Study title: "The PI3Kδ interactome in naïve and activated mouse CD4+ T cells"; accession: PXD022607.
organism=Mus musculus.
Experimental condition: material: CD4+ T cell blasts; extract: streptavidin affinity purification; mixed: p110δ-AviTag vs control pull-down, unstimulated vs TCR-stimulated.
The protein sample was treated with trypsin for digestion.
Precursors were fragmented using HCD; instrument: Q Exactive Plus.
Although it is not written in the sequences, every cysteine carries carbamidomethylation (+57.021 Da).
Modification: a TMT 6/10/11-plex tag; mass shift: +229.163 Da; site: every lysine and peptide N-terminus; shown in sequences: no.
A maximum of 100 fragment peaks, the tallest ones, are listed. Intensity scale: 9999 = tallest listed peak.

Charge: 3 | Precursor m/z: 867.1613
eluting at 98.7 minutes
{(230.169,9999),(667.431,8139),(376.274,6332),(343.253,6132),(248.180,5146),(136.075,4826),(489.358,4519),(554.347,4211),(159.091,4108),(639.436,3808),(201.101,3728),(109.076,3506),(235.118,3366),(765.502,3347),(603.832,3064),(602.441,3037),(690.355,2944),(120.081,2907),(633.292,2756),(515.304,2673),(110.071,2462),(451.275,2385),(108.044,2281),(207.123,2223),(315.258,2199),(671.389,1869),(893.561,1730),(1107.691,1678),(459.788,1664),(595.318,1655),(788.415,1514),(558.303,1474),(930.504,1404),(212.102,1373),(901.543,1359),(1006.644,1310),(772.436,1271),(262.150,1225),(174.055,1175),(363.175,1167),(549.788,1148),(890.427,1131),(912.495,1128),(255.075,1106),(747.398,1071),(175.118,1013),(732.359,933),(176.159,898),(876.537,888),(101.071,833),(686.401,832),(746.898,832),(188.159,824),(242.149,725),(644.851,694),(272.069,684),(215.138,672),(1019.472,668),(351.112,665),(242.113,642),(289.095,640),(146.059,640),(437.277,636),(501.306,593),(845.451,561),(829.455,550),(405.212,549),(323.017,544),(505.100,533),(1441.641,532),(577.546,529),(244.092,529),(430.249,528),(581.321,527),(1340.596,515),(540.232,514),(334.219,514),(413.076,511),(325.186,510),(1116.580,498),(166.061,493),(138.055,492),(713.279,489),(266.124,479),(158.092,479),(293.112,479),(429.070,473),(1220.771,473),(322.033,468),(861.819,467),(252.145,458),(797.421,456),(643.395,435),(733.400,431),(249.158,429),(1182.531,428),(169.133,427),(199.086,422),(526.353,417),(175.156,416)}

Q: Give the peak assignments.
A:
376.274,y1
489.358,y2
602.441,y3
765.502,y4
893.561,y5
1006.644,y6
1107.691,y7
1220.771,y8
343.253,b1
554.347,b3
667.431,b4
901.543,b6
451.275,b6 2+
515.304,b7 2+
595.318,b8 2+
690.355,b9 2+
746.898,b10 2+
797.421,b11 2+
876.537,y5-NH3
788.415,b11-H2O 2+
845.451,b12-NH3 2+
315.258,a1
526.353,a3
639.436,a4
207.123,int PH-CO
212.102,int PN
215.138,int LT
235.118,int PH
242.149,int LQ
266.124,int HQ
289.095,int QC
325.186,int PNI
351.112,int CW[Trp->Kynurenin]
363.175,int PHQ
405.212,int W[Trp->Kynurenin]LT
713.279,int PHQCW[Trp->Kynurenin]
101.071,Q immonium
110.071,H immonium
136.075,Y immonium
159.091,W immonium
230.169,tag ion
747.398,b10 2+ M+1

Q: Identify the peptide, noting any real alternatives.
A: LPNIPHQCW[Trp->Kynurenin]LTLQYLLK
Conf.: 0.90

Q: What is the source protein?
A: Phosphatidylinositol 3-kinase regulatory subunit alpha (Pik3r1, P26450), residues 229 to 245.

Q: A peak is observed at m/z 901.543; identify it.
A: The ion at m/z 901.543 is b6, corresponding to the first 6 residues (LPNIPH), charge 1+.

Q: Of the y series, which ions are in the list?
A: y1, y2, y3, y4, y5, y6, y7 and y8.

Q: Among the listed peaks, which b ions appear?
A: b1, b3, b4, b6, b7, b8, b9, b10 and b11.